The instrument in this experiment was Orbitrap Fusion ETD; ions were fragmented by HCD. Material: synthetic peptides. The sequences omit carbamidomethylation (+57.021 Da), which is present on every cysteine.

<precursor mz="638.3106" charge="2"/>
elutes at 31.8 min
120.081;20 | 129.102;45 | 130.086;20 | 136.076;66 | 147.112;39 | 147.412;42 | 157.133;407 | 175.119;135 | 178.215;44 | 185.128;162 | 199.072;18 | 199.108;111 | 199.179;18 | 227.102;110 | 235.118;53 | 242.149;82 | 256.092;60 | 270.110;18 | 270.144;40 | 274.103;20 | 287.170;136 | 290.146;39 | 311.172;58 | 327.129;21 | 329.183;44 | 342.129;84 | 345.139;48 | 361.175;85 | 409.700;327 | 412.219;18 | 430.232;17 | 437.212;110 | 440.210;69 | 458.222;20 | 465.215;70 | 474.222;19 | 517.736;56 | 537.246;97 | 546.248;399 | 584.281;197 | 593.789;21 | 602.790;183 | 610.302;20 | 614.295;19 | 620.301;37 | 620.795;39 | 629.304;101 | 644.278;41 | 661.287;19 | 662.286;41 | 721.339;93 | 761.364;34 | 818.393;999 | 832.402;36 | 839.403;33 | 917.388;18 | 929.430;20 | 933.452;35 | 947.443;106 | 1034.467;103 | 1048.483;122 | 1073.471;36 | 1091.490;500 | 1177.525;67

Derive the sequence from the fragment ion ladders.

The precursor sits at m/z 638.3106 with charge 2+, so the neutral mass is 1274.607 Da.

Take water plus a proton (19.018) as the start and read the y series from the C-terminus:
y1 175.119: +156.101 = R
y2 290.146: +115.027 = D
y3 437.212: +147.066 = F
y4 584.281: +147.069 = F
y5 721.339: +137.058 = H
y6 818.393: +97.054 = P
y7 947.443: +129.050 = E
y8 1034.467: +87.024 = S
y9 1091.490: +57.023 = G
Gap between the last y ion and the whole peptide (MH+): 184.12 = possibly A + L/I (order not shown)

Stepping through the b ions from the N-terminus, beginning from a proton (1.007):
b2 185.128: +184.121 = possibly A + L/I (order not shown)
b3 242.149: +57.021 = G
b4 329.183: +87.034 = S
b5 458.222: +129.039 = E
b? 839.403: +381.181 = an unread stretch
From the final b ion to the whole peptide (MH+ minus water): 418.20 = an unread stretch

Putting the steps together: [gap 184.121]GSEPHFFDR. This is not a full sequence.

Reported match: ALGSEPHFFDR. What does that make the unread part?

- AL: calculated 184.121, observed 184.121
Peptide mass: 1274.604 Da (calculated).

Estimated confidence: 0.99
Ion assignments: 818.39 y6, 1091.49 y9, 157.13 a2, 546.25 y9++, 409.70 y6++, 584.28 y4, 602.79 y10++, 185.13 b2, 175.12 y1, 199.11 internal EP-CO, 227.10 internal EP, 437.21 y3, 947.44 y7, 1034.47 y8, 629.30 p-H2O++, 721.34 y5, 361.18 y5++, 242.15 b3, 465.22 y7-H2O++, 440.21 b5-H2O, 256.09 internal GSE-H2O, 311.17 b4-H2O, 517.74 y8++, 235.12 internal PH, 329.18 b4, 644.28 internal PHFFD, 290.15 y2, 1073.47 y9-H2O, 839.40 b8, 593.79 y10-H2O++, 458.22 b5, 274.10 internal GSE, 120.08 immonium F, 929.43 y7-H2O, 474.22 y7++, 430.23 a5